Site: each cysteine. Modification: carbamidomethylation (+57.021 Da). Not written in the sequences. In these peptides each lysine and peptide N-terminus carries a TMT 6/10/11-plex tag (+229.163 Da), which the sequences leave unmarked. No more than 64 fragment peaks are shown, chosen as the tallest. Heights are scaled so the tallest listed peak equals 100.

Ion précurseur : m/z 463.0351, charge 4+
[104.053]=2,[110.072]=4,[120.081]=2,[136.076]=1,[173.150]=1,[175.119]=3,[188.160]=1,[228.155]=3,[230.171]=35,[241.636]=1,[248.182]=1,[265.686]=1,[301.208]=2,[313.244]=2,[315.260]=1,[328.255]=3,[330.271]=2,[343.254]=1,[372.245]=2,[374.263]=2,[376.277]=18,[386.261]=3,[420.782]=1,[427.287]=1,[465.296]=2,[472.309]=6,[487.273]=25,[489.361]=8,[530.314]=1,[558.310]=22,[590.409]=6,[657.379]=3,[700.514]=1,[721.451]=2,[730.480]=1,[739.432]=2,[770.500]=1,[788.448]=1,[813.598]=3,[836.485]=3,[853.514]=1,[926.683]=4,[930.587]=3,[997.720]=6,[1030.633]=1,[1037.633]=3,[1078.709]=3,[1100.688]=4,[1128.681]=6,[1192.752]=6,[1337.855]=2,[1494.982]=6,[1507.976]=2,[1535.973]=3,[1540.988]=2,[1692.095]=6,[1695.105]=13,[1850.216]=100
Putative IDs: {"AADAVNKMTIK": "confident, 99%"}
Modified residues: only the fixed ones
Molecular formula: C73[13C]12H148N17[15N]3O22S
Calculated monoisotopic mass: 1848.1111 Da
Precursor mass error: +0.1 ppm
Share of listed intensity explained: 41%
Cleavages seen: 10 of 10
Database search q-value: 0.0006
Protein match: Sorting nexin-2 (SNX2, O60749)
Residues: 288-298
Taxon: Homo sapiens
Measured neutral mass: 1848.111 Da
Order taken from the database: none
Interpreted peaks: 104.053 immonium M | 230.171 intact tag | 301.208 b1 | 372.245 b2 | 376.277 y1 | 487.273 b3 | 489.361 y2 | 530.314 a4 | 558.310 b4 | 590.409 y3 | 657.379 b5 | 721.451 y4 | 1078.709 y5 | 1100.688 a7 | 1128.681 b7 | 1192.752 y6

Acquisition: Species sampled: Homo sapiens. The sample: strain: iPSC line with NKX2-1 GFP and SFTPC tdTomato reporters; material: iPSC-derived alveolar epithelial type 2 cells; genotype: doxycycline-inducible KRAS G12D in AAVS1; extract: whole proteome; tmt mix: doxycycline vs vehicle. Cleaved with trypsin. The instrument was Q Exactive HF-X. Processing: isotope clusters collapsed and converted to charge 1; other peaks left as measured.